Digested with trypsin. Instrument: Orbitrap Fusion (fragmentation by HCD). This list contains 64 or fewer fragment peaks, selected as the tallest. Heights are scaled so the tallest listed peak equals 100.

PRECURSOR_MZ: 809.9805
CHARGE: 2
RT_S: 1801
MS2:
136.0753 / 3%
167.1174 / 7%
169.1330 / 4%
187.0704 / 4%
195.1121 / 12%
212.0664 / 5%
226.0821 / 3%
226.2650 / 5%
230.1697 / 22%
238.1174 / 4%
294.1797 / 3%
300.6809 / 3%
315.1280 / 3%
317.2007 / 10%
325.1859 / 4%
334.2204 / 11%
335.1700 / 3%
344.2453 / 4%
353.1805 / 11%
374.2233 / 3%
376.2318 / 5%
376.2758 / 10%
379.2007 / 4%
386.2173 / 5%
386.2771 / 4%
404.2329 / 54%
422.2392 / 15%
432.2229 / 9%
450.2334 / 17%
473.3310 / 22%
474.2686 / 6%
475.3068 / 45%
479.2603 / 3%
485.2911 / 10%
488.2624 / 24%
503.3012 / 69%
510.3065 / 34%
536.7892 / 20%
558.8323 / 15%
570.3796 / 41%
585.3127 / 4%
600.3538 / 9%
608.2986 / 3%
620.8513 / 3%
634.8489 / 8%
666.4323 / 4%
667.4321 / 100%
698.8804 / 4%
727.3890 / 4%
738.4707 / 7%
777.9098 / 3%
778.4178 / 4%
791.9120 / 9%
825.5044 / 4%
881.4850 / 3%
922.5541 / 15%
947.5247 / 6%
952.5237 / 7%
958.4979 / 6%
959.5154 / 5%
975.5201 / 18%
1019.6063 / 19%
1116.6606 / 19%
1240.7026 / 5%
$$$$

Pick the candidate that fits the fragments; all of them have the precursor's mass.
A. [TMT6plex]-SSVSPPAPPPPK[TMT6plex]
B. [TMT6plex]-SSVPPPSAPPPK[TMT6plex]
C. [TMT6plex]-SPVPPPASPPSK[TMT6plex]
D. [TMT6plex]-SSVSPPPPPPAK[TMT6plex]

B.

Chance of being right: 0.99
Peak annotations: 376.2758 is y(1)+, 473.3310 is y(2)+, 570.3796 is y(3)+, 667.4321 is y(4)+, 738.4707 is y(5)+, 825.5044 is y(6)+, 922.5541 is y(7)+, 1019.6063 is y(8)+, 510.3065 is y(8)++, 1116.6606 is y(9)+, 558.8323 is y(9)++, 317.2007 is b(1)+, 404.2329 is b(2)+, 503.3012 is b(3)+, 600.3538 is b(4)+, 881.4850 is b(7)+, 952.5237 is b(8)+, 485.2911 is b(3)-H2O+, 475.3068 is a(3)+, 167.1174 is internal PP-CO, 195.1121 is internal PP, 294.1797 is internal VPP, 353.1805 is internal PPSA, 450.2334 is internal PPPSA, 230.1697 is whole tag